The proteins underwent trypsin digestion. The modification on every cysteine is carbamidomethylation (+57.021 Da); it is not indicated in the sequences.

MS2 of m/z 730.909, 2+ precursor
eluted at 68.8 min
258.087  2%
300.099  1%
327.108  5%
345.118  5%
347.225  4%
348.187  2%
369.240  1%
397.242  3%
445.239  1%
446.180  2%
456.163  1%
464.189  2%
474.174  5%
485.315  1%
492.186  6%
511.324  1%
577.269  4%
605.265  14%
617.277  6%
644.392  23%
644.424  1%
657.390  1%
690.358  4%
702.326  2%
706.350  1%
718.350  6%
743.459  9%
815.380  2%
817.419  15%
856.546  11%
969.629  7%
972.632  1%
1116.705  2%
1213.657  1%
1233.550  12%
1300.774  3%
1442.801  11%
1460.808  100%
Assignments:
347.225	y(3) +VTK
644.392	y(6) +PTV
743.459	y(7) +V
856.546	y(8) +L
969.629	y(9) +L
485.315	y(9)^2
1116.705	y(10) +F
1300.774	y(12) +PS
258.087	b(2) +CP
345.118	b(3) +S
492.186	b(4) +F
605.265	b(5) +L
718.350	b(6) +L
817.419	b(7) +V
1213.657	b(11)
327.108	b(3)-H2O
474.174	b(4)-H2O
464.189	a(4)
690.358	a(6)
1460.808	precursor
348.187	internal SFL
397.242	internal VPTV
445.239	internal PSFL
657.390	internal PSFLLV
ID: CPSFLLVPTVVTK - 0.99
Modifications: only the fixed ones
Molecular formula: C68H113N15O18S
Monoisotopic mass: 1459.8109 Da
Cleavages seen: 9 of 12
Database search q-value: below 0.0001
Observed mass: 1459.803 Da
Order not fixed by the main ion series: P8-V10, T12-K13